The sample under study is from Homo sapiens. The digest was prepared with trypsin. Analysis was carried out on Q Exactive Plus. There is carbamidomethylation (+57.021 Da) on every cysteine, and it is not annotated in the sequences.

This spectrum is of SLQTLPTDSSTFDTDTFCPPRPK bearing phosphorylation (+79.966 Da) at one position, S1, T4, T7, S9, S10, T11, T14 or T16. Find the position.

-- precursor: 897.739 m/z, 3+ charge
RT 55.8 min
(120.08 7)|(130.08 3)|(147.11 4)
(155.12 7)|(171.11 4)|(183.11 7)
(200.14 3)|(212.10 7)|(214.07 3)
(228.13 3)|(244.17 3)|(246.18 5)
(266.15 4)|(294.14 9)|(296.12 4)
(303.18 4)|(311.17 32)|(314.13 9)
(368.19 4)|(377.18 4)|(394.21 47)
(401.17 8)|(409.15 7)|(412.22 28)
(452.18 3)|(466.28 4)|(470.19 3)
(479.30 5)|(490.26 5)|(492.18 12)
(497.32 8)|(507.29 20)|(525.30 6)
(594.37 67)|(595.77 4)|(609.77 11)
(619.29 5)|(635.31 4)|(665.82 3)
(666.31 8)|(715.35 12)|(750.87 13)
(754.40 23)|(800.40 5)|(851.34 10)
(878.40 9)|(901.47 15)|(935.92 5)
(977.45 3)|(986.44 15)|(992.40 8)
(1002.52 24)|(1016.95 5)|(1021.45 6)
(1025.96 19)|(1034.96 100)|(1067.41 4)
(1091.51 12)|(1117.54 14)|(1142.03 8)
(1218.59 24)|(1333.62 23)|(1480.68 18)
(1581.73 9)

Localization to S1 is in line with b3 at 409.15 and y20++ at 1142.03; localization to T4 is not. y17++ at 986.44, y18++ at 1034.96 and y19++ at 1091.51 can be explained by S1 but not by T7. S1 accounts for y17++ at 986.44, y18++ at 1034.96 and y19++ at 1091.51, which S9 cannot do. Position of the modification: S1. Written out: S(ph)LQTLPTDSSTFDTDTFCPPRPK.

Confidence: 99%
Fragment ions:
ion	m/z
imm. F	120.08
y1-NH3	130.08
y1	147.11
b2-H3PO4	183.11
y2	244.17
PTD-H2O internal	296.12
b3-H3PO4	311.17
PTD internal	314.13
PTDS internal	401.17
b3	409.15
b4-H3PO4	412.22
b4-H2O	492.18
y4	497.32
b5-H3PO4	525.30
y5	594.37
y6	754.40
y15++	878.40
y7	901.47
y16++	935.92
y17++	986.44
y8	1002.52
y18-H2O++	1025.96
y18++	1034.96
y19++	1091.51
y9	1117.54
y20++	1142.03
y10	1218.59
y11	1333.62
y12	1480.68
y13	1581.73